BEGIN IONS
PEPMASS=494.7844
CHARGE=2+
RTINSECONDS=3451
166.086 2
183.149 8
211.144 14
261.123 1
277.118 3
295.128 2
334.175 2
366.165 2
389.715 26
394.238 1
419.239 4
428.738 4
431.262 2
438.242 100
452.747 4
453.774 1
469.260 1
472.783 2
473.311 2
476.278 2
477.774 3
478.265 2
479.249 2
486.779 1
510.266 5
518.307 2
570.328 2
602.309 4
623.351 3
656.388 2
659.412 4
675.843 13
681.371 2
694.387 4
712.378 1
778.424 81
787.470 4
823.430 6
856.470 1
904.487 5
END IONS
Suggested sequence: IPPYVPRF
Posterior probability: 99%
Runners-up: -
Calculated mass: 987.5542 Da
Matched intensity: 74%
Bonds covered: 6 of 7
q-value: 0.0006
Residues whose order the peaks leave open: P6-R7
Annotated peaks: y1 at 166.086; a2 at 183.149; b2 at 211.144; PY internal at 261.123; y6²⁺ at 389.715; y3 at 419.239; y7²⁺ at 438.242; y4 at 518.307; b5 at 570.328; y5 at 681.371; y6 at 778.424

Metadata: The specimen is from Homo sapiens. Sample details: extract: HLA ligand immunoaffinity purification; method: Orbitrap Fusion Lumos DDA. The peptides went into the measurement without being digested by a protease. The method of fragmentation was CID.